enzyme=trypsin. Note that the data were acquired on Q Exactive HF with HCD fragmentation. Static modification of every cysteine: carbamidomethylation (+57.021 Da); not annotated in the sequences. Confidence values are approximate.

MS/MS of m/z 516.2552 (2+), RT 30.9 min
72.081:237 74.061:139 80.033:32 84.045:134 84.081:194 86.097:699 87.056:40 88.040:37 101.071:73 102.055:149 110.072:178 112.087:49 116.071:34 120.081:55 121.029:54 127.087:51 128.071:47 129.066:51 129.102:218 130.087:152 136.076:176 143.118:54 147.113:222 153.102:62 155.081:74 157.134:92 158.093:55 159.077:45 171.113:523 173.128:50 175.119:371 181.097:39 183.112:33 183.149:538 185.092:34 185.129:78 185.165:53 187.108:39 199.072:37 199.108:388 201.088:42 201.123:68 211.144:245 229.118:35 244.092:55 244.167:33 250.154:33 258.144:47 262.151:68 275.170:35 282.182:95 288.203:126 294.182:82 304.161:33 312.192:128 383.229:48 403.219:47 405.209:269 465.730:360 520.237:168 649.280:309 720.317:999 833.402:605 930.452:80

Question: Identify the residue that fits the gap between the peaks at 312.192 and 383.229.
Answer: The residue matching the gap of 71.037 is alanine (A), residue mass 71.037.

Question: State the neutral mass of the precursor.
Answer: 1030.496 Da; that is (m/z − 1.00728) times 2.

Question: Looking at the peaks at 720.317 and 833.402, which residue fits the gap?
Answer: Gap: 113.085 | Match: leucine or isoleucine (L/I) | Residue mass: 113.084

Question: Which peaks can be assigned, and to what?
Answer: a1 74.061, E-H2O immonium 84.045, L/I immonium 86.097, D immonium 88.040, E immonium 102.055, R-NH3 immonium 112.087, internal-LA-CO 157.134, y1-NH3 158.093, a2 171.113, y1 175.119, b2-H2O 181.097, internal-PL-CO 183.149, internal-LA 185.129, b2 199.108, internal-AE 201.088, internal-PL 211.144, internal-PLA 282.182, b3-H2O 294.182, y2 304.161, b3 312.192, b4 383.229, y3 405.209, y8++ 465.730, y4 520.237, y5 649.280, y6 720.317, y7 833.402, y8 930.452

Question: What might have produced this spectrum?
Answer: TPLAEDTER, 99%

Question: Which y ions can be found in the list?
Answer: y1, y2, y3, y4, y5, y6, y7 and y8.

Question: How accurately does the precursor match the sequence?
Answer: Error in ppm: +2.7 (calculated m/z 516.2538).